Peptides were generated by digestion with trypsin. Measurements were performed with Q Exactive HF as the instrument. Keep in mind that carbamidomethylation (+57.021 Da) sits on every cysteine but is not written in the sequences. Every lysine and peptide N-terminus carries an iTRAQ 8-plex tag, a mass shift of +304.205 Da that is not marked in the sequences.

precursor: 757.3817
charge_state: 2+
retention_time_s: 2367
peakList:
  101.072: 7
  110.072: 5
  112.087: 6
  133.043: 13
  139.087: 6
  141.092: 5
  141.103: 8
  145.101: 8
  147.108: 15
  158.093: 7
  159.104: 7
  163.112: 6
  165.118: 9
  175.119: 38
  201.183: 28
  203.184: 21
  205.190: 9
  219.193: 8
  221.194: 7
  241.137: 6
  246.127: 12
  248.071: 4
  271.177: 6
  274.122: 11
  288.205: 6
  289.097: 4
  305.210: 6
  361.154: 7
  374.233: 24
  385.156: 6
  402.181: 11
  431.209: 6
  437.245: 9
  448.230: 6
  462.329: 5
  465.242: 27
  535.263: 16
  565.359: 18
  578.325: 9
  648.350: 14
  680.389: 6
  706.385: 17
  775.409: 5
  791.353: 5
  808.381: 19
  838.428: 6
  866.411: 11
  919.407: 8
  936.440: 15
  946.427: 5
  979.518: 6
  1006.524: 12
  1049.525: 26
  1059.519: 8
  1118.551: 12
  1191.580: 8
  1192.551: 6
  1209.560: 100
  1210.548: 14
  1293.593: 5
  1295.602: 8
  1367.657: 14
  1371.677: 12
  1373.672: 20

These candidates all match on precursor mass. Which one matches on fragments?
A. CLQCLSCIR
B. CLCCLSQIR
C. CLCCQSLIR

Result: A, CLQCLSCIR. Number of matched b and y ions: 13 for A, 6 for B and 6 for C.

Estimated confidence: very strong, 99%
Peak assignments: 175.119 y1, 288.205 y2, 448.230 y3, 535.263 y4, 648.350 y5, 808.381 y6, 936.440 y7, 1049.525 y8, 465.242 b1, 578.325 b2, 706.385 b3, 866.411 b4, 979.518 b5, 158.093 y1-NH3, 271.177 y2-NH3, 431.209 y3-NH3, 791.353 y6-NH3, 919.407 y7-NH3, 1209.560 b7-NH3, 437.245 a1, 838.428 a4, 246.127 int(CL-CO), 248.071 int(SC), 274.122 int(CL), 289.097 int(QC), 361.154 int(CLS), 402.181 int(LQC), 101.072 immonium Q, 112.087 immonium R-NH3, 133.043 immonium C(cam), 305.210 tag ion